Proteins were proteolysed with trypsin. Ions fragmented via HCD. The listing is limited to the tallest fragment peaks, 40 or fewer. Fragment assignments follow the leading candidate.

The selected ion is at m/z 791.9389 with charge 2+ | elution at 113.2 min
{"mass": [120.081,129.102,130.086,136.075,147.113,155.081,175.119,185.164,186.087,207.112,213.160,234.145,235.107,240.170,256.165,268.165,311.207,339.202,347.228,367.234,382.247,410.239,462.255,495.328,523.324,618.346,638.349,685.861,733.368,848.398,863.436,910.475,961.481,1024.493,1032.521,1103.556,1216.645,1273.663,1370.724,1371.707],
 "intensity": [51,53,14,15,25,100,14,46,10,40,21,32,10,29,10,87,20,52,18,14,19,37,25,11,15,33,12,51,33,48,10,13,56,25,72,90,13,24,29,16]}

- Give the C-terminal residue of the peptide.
  That is lysine (K).

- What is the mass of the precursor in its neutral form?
  Mass (neutral) 1581.863 Da, computed as (m/z − 1.00728) × 2.

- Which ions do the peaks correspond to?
  147.113: y1 +K
234.145: y2 +S
347.228: y3 +I
462.255: y4 +D
618.346: y6 +GV
733.368: y7 +N[Deamidated]
848.398: y8 +D
961.481: y9 +L
1032.521: y10 +A
1103.556: y11 +A
1216.645: y12 +I
1273.663: y13 +G
1370.724: y14 +P
685.861: y14^2
213.160: b2 +VL
367.234: b4 +PG
129.102: y1-18
130.086: y1-17
185.164: a2
155.081: int(PG)
256.165: int(IAA)
268.165: int(LPG)
339.202: int(PGIA)
410.239: int(PGIAA)
523.324: int(PGIAAL)

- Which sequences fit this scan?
  VLPGIAALDN[Deamidated]GVDISK - 99%

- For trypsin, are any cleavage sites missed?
  None.

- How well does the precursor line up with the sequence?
  m/z calculated: 791.9380. Resulting error: +1.2 ppm.